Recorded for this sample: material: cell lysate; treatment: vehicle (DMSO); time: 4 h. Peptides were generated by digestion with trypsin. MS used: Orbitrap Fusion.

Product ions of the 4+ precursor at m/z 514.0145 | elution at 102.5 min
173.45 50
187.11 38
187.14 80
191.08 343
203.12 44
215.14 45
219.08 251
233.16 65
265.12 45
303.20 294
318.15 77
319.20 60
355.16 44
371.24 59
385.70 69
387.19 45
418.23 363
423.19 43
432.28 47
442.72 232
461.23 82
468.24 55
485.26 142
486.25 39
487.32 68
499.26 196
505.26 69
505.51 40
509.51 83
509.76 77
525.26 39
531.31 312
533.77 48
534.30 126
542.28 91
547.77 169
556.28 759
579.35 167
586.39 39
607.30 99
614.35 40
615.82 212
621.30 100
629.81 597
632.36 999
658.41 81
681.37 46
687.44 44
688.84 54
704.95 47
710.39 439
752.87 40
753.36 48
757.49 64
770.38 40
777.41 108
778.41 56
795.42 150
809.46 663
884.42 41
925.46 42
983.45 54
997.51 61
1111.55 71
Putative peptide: K[Carboxymethyl]FIADHNINFYTIDGVK [moderate, 70%]
Neutral mass: 2052.029 Da
Peaks accounted for: y3 = 303.20 | y4 = 418.23 | y5 = 531.31 | y6 = 632.36 | y7 = 795.42 | b6 = 770.38 | b6++ = 385.70 | b7 = 884.42 | b7++ = 442.72 | b8 = 997.51 | b8++ = 499.26 | b9 = 1111.55 | b9++ = 556.28 | b10++ = 629.81 | y6-H2O = 614.35 | y7-H2O = 777.41 | y8-NH3 = 925.46 | b6-NH3 = 753.36 | b9-NH3++ = 547.77 | b10-NH3++ = 621.30 | b12-H2O++ = 752.87 | precursor-H2O++++ = 509.51 | precursor-NH3++++ = 509.76 | internal TI-CO = 187.14 | internal TI = 215.14 | internal YT = 265.12 | internal TIDG = 387.19